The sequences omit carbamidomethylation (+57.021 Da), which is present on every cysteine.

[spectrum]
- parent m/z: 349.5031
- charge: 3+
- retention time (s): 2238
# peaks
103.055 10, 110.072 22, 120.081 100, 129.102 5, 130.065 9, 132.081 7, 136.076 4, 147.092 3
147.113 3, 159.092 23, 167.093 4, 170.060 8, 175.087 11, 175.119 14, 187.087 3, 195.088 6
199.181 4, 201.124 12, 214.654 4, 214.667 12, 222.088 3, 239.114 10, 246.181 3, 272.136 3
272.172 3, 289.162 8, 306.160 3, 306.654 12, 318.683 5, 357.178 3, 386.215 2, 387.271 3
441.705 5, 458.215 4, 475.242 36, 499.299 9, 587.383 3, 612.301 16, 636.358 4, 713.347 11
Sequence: FWTHWNR [almost certain, 99%]
Modified residues: none; Monoisotopic mass: 1045.4882 Da; Error: -0.7 ppm; Matched intensity: 66%; Neutral mass: 1045.487 Da
Ions assigned: 110.07 (Imm-H), 120.08 (Imm-F), 159.09 (Imm-W), 175.12 (y1), 239.11 (int TH), 272.14 (y2-17), 289.16 (y2), 306.16 (a2), 306.65 (y4^2), 357.18 (y5^2), 441.71 (y6-17^2), 458.22 (y3-17), 475.24 (y3), 612.30 (y4), 713.35 (y5)

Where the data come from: Experimental condition: material: SDS-PAGE gel band of immunoprecipitate; treatment: immunoprecipitation with monoclonal antibody; extract: antibody pull-down, in-gel digest. The digesting enzyme was trypsin. Fragmentation used: HCD.